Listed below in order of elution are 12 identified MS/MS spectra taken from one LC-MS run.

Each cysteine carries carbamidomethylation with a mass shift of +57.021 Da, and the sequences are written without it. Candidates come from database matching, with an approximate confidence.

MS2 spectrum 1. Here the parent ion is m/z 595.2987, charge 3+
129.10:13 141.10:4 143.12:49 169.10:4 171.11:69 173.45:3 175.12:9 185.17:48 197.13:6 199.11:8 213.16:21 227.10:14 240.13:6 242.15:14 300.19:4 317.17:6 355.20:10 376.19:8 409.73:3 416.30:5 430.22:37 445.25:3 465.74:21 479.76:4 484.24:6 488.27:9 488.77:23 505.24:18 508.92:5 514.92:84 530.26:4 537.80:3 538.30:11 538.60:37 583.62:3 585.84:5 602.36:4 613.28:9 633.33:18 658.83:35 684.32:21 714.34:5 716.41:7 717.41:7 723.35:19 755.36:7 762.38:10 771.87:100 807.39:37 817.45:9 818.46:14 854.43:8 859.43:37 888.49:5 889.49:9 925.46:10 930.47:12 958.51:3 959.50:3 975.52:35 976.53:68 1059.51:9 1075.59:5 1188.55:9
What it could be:
1. GLAPEKEEAPEKENSR - near certain, 99%
Calculated monoisotopic mass: 1782.8748 Da
Cleavages seen: 13 of 15
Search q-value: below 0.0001
Fragment assignments: y13++ = 771.87; y13+++ = 514.92; b2 = 171.11; a2 = 143.12; y14++ = 807.39; y14+++ = 538.60; y7++ = 430.22; y7 = 859.43; y11++ = 658.83; y8++ = 465.74; internal-PEKEEA = 684.32; y12++ = 723.35; y5 = 633.33; y4 = 505.24; internal-PE = 227.10; b3 = 242.15; y8 = 930.47; b9 = 925.46; internal-PEK = 355.20; y6 = 762.38; y9 = 1059.51; y1 = 175.12; y10 = 1188.55; internal-PEKEE = 613.28; internal-PE-CO = 199.11; b8 = 854.43; y3 = 376.19; internal-PEKE = 484.24; y5++ = 317.17; y12-H2O++ = 714.34; internal-AP = 169.10; y9++ = 530.26; internal-AP-CO = 141.10
Looks chimeric with: IVSATNADIKR/2 at m/z 594.34, with b2 = 213.16; b3 = 300.19; y3 = 416.30; y5 = 602.36; y6 = 716.41; y7 = 817.45; y8 = 888.49; y9 = 975.52

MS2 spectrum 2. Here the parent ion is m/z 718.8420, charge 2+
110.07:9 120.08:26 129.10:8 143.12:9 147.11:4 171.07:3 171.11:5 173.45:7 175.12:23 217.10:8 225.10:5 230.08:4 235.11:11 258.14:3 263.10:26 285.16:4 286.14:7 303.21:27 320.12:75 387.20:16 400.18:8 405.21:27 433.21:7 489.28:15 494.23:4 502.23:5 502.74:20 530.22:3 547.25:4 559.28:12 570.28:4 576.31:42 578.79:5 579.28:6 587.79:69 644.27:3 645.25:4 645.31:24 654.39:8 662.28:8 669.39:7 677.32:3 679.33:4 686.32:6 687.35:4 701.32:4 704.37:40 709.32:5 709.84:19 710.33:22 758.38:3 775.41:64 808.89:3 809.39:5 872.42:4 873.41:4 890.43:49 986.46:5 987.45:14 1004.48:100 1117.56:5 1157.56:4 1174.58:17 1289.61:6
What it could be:
1. FDGLNDAQSGEKR - near certain, 99%
Calculated monoisotopic mass: 1435.6692 Da
Cleavages seen: 11 of 12
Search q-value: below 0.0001
Fragment assignments: y9 = 1004.48; b3 = 320.12; y11++ = 587.79; y7 = 775.41; y8 = 890.43; y5 = 576.31; y6 = 704.37; a4 = 405.21; y2 = 303.21; immonium F = 120.08; b2 = 263.10; y12++ = 645.31; y1 = 175.12; precursor-NH3++ = 710.33; y9++ = 502.74; precursor-H2O++ = 709.84; y11 = 1174.58; y4 = 489.28; y9-NH3 = 987.45; y10++ = 559.28; a2 = 235.11; internal-GL-CO = 143.12; b6 = 662.28; internal-DGLN = 400.18; b4 = 433.21; internal-DGL = 286.14; y12 = 1289.61; y11-NH3++ = 579.28; internal-GL = 171.11; y10 = 1117.56; y9-H2O = 986.46; y11-H2O++ = 578.79; internal-ND = 230.08; y8-H2O = 872.42; y6-NH3 = 687.35; y11-NH3 = 1157.56; b6-NH3 = 645.25; y9-NH3++ = 494.23; b5 = 547.25; internal-GLN = 285.16; y8-NH3 = 873.41; internal-EK = 258.14; b5-NH3 = 530.22; b6-H2O = 644.27; y7-NH3 = 758.38

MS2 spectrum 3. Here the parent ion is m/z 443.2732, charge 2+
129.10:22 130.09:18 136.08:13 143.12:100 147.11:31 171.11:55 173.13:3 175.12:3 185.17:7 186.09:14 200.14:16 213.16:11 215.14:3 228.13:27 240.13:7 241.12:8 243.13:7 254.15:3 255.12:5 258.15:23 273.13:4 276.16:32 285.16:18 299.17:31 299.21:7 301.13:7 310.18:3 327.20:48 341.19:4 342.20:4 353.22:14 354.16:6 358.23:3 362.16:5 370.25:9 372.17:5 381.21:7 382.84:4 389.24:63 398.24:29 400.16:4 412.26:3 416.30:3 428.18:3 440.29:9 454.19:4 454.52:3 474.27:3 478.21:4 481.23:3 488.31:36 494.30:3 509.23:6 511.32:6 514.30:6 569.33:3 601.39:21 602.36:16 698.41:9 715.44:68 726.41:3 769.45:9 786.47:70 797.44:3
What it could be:
1. VANLVIEK - near certain, 99%
Calculated monoisotopic mass: 884.5331 Da
Cleavages seen: 7 of 7
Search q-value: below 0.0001
Fragment assignments: a2 = 143.12; y7 = 786.47; y6 = 715.44; y3 = 389.24; b2 = 171.11; internal-NLV = 327.20; y4 = 488.31; y2 = 276.16; internal-ANL = 299.17; y1 = 147.11; b4 = 398.24; internal-NL = 228.13; y2-H2O = 258.15; y1-H2O = 129.10; y5 = 601.39; b3 = 285.16; y1-NH3 = 130.09; internal-NL-CO = 200.14; internal-AN = 186.09; internal-LV = 213.16; y7-NH3 = 769.45; y6-NH3 = 698.41; a4 = 370.25; internal-NLVI = 440.29; b4-NH3 = 381.21; internal-LV-CO = 185.17; internal-IE = 243.13; internal-VIE = 342.20; internal-IE-CO = 215.14

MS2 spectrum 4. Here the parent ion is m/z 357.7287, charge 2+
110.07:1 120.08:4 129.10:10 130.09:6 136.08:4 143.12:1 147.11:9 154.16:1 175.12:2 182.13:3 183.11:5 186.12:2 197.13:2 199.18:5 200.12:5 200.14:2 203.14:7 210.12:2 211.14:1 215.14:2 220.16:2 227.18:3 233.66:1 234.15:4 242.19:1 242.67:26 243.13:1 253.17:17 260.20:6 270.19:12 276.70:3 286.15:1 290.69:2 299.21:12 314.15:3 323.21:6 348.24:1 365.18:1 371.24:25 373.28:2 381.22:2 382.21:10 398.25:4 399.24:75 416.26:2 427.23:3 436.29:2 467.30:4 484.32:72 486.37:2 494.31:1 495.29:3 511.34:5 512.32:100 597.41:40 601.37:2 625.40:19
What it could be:
1. KGPALTK - very likely, 85%
Calculated monoisotopic mass: 713.4436 Da
Cleavages seen: 3 of 6
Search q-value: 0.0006
Fragment assignments: y1-H2O = 129.10; y1 = 147.11; y1-NH3 = 130.09; b5 = 467.30; b5++ = 234.15; b2 = 186.12

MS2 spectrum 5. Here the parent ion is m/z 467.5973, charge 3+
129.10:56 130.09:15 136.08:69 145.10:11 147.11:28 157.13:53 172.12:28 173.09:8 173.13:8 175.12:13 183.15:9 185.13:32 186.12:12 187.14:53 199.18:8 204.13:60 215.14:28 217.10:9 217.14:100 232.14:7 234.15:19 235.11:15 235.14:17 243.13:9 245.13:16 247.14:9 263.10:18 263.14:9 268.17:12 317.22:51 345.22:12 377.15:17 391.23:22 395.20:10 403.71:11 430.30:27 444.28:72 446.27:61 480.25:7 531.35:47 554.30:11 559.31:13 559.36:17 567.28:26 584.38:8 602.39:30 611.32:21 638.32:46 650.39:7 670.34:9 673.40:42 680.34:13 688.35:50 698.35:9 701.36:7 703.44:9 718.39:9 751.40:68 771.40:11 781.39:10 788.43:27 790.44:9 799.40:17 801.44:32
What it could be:
1. KYVYGSTATLIGK - near certain, 99%
Calculated monoisotopic mass: 1399.7711 Da
Cleavages seen: 10 of 12
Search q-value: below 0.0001
Fragment assignments: immonium Y = 136.08; y2 = 204.13; y1-H2O = 129.10; y3 = 317.22; y5 = 531.35; y6 = 602.39; y1 = 147.11; y4 = 430.30; b3 = 391.23; b5 = 611.32; b7 = 799.40; y1-NH3 = 130.09; b6-H2O = 680.34; y2-H2O = 186.12; b4 = 554.30; a7 = 771.40; b7-H2O = 781.39; b6 = 698.35; y7 = 703.44; y6-H2O = 584.38

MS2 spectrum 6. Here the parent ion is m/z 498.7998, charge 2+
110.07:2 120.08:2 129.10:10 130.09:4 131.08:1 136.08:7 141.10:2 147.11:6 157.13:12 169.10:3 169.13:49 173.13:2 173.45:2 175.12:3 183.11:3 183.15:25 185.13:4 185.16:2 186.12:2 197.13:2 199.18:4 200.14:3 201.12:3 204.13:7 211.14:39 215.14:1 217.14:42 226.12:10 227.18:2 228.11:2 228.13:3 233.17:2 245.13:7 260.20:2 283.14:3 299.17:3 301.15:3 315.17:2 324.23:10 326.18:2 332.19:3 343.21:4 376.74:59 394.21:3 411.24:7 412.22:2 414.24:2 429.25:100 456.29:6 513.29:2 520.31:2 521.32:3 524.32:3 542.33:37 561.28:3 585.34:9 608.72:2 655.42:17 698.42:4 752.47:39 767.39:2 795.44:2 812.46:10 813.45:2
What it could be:
1. LMPLIPQGK - near certain, 99%
Calculated monoisotopic mass: 995.5838 Da
Cleavages seen: 7 of 8
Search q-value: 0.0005
Fragment assignments: y4 = 429.25; y7++ = 376.74; a2 = 217.14; y7 = 752.47; internal-PL = 211.14; y5 = 542.33; internal-PL-CO = 183.15; y6 = 655.42; y1-H2O = 129.10; internal-PQ = 226.12; internal-PLI = 324.23; b2 = 245.13; y4-H2O = 411.24; y2 = 204.13; y1 = 147.11; internal-LI-CO = 199.18; y1-NH3 = 130.09; internal-PQG = 283.14; y3 = 332.19; y3-NH3 = 315.17; internal-LI = 227.18; y2-H2O = 186.12; y4-NH3 = 412.22

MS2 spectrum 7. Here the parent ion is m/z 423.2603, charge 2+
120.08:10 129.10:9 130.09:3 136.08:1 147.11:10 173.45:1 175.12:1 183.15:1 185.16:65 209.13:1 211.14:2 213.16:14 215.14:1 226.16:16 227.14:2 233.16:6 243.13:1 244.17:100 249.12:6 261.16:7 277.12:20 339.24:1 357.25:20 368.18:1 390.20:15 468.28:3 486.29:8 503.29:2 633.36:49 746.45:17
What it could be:
1. VLFELPK - near certain, 99%
Calculated monoisotopic mass: 844.5058 Da
Cleavages seen: 6 of 6
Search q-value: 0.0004
Fragment assignments: y2 = 244.17; a2 = 185.16; y5 = 633.36; internal-FE = 277.12; y3 = 357.25; y6 = 746.45; y2-H2O = 226.16; internal-LFE = 390.20; b2 = 213.16; y1 = 147.11; immonium F = 120.08; y1-H2O = 129.10; y4 = 486.29; internal-LF = 261.16; internal-LF-CO = 233.16; internal-FE-CO = 249.12; y4-H2O = 468.28; y1-NH3 = 130.09; internal-LP = 211.14; internal-LFEL = 503.29; y2-NH3 = 227.14; internal-EL = 243.13; y3-H2O = 339.24; internal-LP-CO = 183.15; internal-EL-CO = 215.14

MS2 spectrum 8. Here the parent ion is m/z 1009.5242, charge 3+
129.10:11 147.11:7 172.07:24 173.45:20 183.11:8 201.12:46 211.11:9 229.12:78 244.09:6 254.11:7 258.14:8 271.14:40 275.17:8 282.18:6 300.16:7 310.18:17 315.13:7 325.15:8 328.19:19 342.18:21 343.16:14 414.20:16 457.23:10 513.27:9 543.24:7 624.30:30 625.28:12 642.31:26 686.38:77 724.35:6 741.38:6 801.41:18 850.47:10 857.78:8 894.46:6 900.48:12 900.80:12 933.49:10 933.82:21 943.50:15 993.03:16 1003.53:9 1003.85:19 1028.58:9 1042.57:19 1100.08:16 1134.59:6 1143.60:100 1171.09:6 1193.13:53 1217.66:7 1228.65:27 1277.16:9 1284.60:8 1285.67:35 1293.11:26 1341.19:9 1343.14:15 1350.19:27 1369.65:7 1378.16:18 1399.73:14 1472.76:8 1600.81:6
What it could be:
1. EVVENAVSDVVADKVETVDKVDPTNVQK - near certain, 99%
Calculated monoisotopic mass: 3025.5455 Da
Cleavages seen: 19 of 27
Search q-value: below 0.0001
Fragment assignments: y10 = 1143.60; b2 = 229.12; y6 = 686.38; y22++ = 1193.13; a2 = 201.12; y24++ = 1285.67; b6-H2O = 624.30; y25++ = 1350.19; y23++ = 1228.65; b6 = 642.31; internal-NVQ = 342.18; precursor-NH3+++ = 1003.85; b3 = 328.19; y19++ = 1042.57; y7 = 801.41; b3-H2O = 310.18; y20++ = 1100.08; internal-VENA = 414.20; y18++ = 993.03; y17++ = 943.50; y26++ = 1399.73; internal-VEN = 343.16; y8 = 900.48; b6-NH3 = 625.28; y1-H2O = 129.10; b4 = 457.23; b18-H2O++ = 933.49; y15++ = 850.47; y25-H2O++ = 1341.19; precursor-H2O+++ = 1003.53; y24-NH3++ = 1277.16; y9 = 1028.58; b2-H2O = 211.11; internal-VEN-H2O = 325.15; y2 = 275.17; y13 = 1472.76; y2-NH3 = 258.14; internal-ENA = 315.13; y1 = 147.11; b22++ = 1171.09; internal-EN = 244.09; b7 = 741.38; y21-H2O++ = 1134.59; b7-NH3 = 724.35

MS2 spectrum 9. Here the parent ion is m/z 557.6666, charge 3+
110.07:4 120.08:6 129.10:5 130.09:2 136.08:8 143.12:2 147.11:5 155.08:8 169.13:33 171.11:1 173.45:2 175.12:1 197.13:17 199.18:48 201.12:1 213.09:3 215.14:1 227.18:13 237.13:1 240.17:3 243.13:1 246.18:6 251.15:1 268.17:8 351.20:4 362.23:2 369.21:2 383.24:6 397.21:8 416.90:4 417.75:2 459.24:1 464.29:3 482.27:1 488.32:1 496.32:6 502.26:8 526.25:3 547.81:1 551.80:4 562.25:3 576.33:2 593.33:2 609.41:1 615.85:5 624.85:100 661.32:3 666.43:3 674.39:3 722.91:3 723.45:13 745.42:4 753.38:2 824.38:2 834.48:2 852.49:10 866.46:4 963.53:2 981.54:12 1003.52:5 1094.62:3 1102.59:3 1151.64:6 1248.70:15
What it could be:
1. LIPVPGIEEGGILHVK - near certain, 99%
Calculated monoisotopic mass: 1669.9767 Da
Cleavages seen: 14 of 15
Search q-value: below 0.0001
Fragment assignments: y12++ = 624.85; a2 = 199.18; internal-PV-CO = 169.13; internal-PV = 197.13; y12 = 1248.70; b2 = 227.18; y7 = 723.45; y9 = 981.54; y8 = 852.49; internal-PGI = 268.17; internal-PG = 155.08; internal-PGIE = 397.21; y4 = 496.32; y3 = 383.24; y11 = 1151.64; y2 = 246.18; y12-H2O++ = 615.85; y1 = 147.11; y1-H2O = 129.10; immonium H = 110.07; internal-PVPG = 351.20; internal-PGIEE = 526.25; internal-PVPGI = 464.29; y6 = 666.43; y13++ = 674.39; y14++ = 722.91; y10 = 1094.62; internal-PVPGIE = 593.33; y1-NH3 = 130.09; y11++ = 576.33; internal-GI-CO = 143.12; y7++ = 362.23; y9-H2O = 963.53; y8-H2O++ = 417.75; y8-H2O = 834.48; y5 = 609.41; y9-H2O++ = 482.27; internal-LH = 251.15; y10++ = 547.81; internal-IE = 243.13; internal-GI = 171.11; internal-IE-CO = 215.14; internal-HV = 237.13

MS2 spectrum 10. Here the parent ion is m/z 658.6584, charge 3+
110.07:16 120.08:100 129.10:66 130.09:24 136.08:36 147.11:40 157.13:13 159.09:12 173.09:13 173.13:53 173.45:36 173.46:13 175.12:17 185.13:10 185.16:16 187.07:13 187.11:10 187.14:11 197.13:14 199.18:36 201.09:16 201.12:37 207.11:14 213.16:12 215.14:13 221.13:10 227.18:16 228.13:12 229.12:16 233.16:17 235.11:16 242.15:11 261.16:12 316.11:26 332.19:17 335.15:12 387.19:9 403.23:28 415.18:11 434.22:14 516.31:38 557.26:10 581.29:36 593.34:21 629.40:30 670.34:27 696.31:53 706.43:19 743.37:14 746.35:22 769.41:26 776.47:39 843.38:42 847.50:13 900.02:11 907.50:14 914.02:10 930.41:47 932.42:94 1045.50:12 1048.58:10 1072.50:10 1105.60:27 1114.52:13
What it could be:
1. AEDVFIVQNNTGATFGYK - very likely, 90%
Calculated monoisotopic mass: 1972.9531 Da
Cleavages seen: 6 of 17
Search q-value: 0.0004
Fragment assignments: immonium F = 120.08; y1-H2O = 129.10; y1 = 147.11; immonium Y = 136.08; b3 = 316.11; y1-NH3 = 130.09; b2 = 201.09; y7 = 743.37; a2 = 173.09; b4 = 415.18; y10 = 1072.50; a4 = 387.19

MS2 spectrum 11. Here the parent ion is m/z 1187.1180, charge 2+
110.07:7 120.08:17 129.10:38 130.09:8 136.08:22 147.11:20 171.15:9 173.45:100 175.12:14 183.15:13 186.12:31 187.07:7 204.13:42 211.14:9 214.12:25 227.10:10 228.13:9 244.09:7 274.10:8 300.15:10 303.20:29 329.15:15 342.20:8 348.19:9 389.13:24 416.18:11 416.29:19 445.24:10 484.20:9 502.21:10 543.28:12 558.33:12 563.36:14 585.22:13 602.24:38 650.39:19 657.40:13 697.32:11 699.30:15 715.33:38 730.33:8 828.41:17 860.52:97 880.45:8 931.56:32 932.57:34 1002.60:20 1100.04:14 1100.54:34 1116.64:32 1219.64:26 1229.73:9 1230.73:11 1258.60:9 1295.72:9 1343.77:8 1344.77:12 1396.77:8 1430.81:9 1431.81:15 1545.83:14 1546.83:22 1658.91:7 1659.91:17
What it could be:
1. NVDSGEILDSNINAAPLSFIVGK - near certain, 99%
Calculated monoisotopic mass: 2372.2224 Da
Cleavages seen: 19 of 22
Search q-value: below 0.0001
Fragment assignments: y8 = 860.52; y2 = 204.13; b6 = 602.24; b7 = 715.33; y1-H2O = 129.10; y9 iso1 = 932.57; y9 = 931.56; y11 = 1116.64; a2 = 186.12; y3 = 303.20; b2 = 214.12; internal-DSGE = 389.13; y15 iso1 = 1546.83; y10 = 1002.60; y1 = 147.11; y6 = 650.39; y4 = 416.29; immonium F = 120.08; b8 = 828.41; b3 = 329.15; y5 = 563.36; y15 = 1545.83; internal-PLSFIV = 657.40; b6-NH3 = 585.22; internal-PL-CO = 183.15; internal-PLSFI = 558.33; y13 iso1 = 1344.77; y12 iso1 = 1230.73; b4 = 416.18; b7-H2O = 697.32; internal-GEI = 300.15; internal-PLSF = 445.24; internal-PL = 211.14; internal-LSF = 348.19; y12 = 1229.73; y14 = 1430.81; internal-NI = 228.13; y1-NH3 = 130.09; y13 = 1343.77; internal-SGE = 274.10; internal-ILD = 342.20; internal-GE = 187.07; y16 = 1658.91

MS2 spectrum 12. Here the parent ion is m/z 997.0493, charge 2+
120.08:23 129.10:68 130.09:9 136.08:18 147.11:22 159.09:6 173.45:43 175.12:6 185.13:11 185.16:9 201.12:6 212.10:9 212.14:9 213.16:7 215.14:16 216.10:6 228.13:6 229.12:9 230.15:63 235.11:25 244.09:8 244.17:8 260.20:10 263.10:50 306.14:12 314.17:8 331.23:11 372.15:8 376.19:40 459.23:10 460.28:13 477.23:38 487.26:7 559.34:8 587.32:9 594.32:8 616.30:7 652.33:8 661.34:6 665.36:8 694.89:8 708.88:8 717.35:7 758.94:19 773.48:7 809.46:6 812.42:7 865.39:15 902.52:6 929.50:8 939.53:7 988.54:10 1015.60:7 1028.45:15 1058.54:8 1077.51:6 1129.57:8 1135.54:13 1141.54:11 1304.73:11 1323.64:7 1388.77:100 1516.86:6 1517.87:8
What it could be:
1. DFLTKPFEIETLVEAIK - near certain, 99%
Calculated monoisotopic mass: 1992.0819 Da
Cleavages seen: 14 of 16
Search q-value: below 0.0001
Fragment assignments: y12 = 1388.77; y1-H2O = 129.10; internal-TK = 230.15; b2 = 263.10; b3 = 376.19; b4 = 477.23; a2 = 235.11; immonium F = 120.08; y1 = 147.11; y13++ = 758.94; internal-LT = 215.14; y4 = 460.28; y3 = 331.23; internal-AI = 185.13; y2 = 260.20; precursor-NH3++ = 988.54; b4-H2O = 459.23; internal-TK-H2O = 212.14; internal-VE = 229.12; y1-NH3 = 130.09; internal-LV-CO = 185.16; b5-H2O = 587.32; b12-H2O++ = 708.88; internal-EAI = 314.17; y13 iso1 = 1517.87; y5 = 559.34; y12++ = 694.89; b11-H2O++ = 652.33; y16++ = 939.53; internal-LV = 213.16; y9 = 1015.60; internal-PFEI = 487.26; internal-PFEIE = 616.30; internal-PFEIET = 717.35; y7 = 773.48; y8 = 902.52; b11++ = 661.34; y14++ = 809.46; internal-VE-CO = 201.12; y13 = 1516.86

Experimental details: Organisms in this study: Sulfurospirillum multivorans and Sulfurospirillum cavolei NBRC 109482. Recorded for this sample: material: cells; extract: crude extract, short SDS gel cleanup. The protein sample was treated with trypsin for digestion. Data were collected with HCD fragmentation on Orbitrap Fusion.